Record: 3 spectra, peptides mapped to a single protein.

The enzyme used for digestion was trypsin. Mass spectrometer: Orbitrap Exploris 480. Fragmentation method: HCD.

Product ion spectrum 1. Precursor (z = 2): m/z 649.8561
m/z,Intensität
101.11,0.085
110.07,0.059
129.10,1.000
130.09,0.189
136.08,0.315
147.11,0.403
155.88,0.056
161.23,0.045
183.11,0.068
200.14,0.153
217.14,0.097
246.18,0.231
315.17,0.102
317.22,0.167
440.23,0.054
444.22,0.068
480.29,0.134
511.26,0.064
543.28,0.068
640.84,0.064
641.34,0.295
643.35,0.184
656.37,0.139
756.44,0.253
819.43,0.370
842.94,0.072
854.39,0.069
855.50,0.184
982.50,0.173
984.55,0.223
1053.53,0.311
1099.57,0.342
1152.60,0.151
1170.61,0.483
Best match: KADEVLYYAVK
ID confidence: almost certain
Alternative assignments: nothing close
Peak assignments: 101.11 is a1, 129.10 is y1-H2O, 130.09 is y1-NH3, 136.08 is imm Y, 147.11 is y1, 183.11 is b2-NH3, 200.14 is b2, 246.18 is y2, 315.17 is b3, 317.22 is y3, 480.29 is y4, 511.26 is int. LYYA, 543.28 is b5, 641.34 is p-NH3^2+, 643.35 is y5, 656.37 is b6, 756.44 is y6, 819.43 is b7, 855.50 is y7, 982.50 is b8, 984.55 is y8, 1053.53 is b9, 1099.57 is y9, 1152.60 is b10, 1170.61 is y10

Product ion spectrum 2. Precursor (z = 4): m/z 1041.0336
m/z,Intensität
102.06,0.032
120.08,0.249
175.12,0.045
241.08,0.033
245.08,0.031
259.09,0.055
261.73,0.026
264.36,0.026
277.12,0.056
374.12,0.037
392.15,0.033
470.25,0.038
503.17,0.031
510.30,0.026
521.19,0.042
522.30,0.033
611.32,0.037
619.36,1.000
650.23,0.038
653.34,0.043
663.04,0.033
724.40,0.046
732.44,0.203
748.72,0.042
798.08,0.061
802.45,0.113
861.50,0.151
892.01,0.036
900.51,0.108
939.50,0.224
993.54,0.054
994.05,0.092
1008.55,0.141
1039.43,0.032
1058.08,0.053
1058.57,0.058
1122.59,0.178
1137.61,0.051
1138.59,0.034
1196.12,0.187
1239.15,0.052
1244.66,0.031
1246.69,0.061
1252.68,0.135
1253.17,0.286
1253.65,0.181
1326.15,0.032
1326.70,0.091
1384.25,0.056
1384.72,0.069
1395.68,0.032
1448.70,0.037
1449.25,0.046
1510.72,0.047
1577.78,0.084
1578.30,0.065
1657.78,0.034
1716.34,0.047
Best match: KGGPEAALSQPPIKTQPVGEEEFIFDEEEFEIPSFIR
ID confidence: almost certain
Alternative assignments: nothing close
Peak assignments: 102.06 is imm E, 120.08 is imm F, 175.12 is y1, 241.08 is int. EE-H2O, 245.08 is int. DE, 259.09 is int. EE, 277.12 is int. EF, 374.12 is int. DEE, 392.15 is int. FDE, 470.25 is b10^2+, 503.17 is int. DEEE, 521.19 is int. FDEE, 522.30 is y4, 611.32 is b7, 619.36 is y5, 724.40 is b8, 732.44 is y6, 748.72 is b22^3+, 802.45 is b16^2+, 861.50 is y7, 892.01 is b18-NH3^2+, 900.51 is b18^2+, 939.50 is b10, 993.54 is b20^2+, 1008.55 is y8, 1058.08 is b21^2+, 1122.59 is b22^2+, 1137.61 is y9, 1196.12 is b23^2+, 1246.69 is b13, 1252.68 is b24^2+, 1395.68 is y11, 1510.72 is y12, 1657.78 is y13

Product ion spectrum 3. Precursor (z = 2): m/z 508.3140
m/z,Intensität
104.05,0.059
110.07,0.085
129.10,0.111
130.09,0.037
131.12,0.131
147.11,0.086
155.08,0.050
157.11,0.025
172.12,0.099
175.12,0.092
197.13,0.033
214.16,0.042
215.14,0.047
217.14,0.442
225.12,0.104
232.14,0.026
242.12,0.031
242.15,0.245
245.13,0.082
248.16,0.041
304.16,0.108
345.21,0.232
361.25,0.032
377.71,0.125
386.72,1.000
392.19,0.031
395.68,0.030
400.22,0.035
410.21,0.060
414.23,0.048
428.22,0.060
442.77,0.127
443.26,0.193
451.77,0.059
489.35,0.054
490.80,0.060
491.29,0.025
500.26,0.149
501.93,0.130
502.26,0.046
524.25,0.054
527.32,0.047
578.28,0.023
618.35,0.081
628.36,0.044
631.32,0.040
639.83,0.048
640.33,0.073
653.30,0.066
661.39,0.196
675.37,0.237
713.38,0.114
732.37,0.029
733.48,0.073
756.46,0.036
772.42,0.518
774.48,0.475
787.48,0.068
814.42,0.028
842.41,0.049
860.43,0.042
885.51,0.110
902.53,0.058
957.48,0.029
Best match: IQLGDKLTK
ID confidence: almost certain
Alternative assignments: nothing close
Peak assignments: 129.10 is y1-H2O, 130.09 is y1-NH3, 147.11 is y1, 214.16 is a2, 225.12 is b2-NH3, 242.15 is b2, 248.16 is y2, 361.25 is y3, 414.23 is int. LGDK, 442.77 is y8-H2O^2+, 443.26 is y8-NH3^2+, 451.77 is y8^2+, 489.35 is y4, 661.39 is y6, 756.46 is y7-H2O, 774.48 is y7, 885.51 is y8-NH3, 902.53 is y8
Probably co-isolated: MLPGSSVPTK (2+), giving 245.13 is b2, 345.21 is y3, 618.35 is y6, 675.37 is y7, 772.42 is y8

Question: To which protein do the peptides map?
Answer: Cell division protein FtsZ (ftsZ, A0A4P6HLA6, Solidesulfovibrio carbinolicus).

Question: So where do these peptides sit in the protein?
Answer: IQLGDKLTK (59-67), KADEVLYYAVK (185-195), KGGPEAALSQPPIKTQPVGEEEFIFDEEEFEIPSFIR (397-433).

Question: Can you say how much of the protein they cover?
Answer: The sequence coverage is 57 of 437 residues, equal to 13%.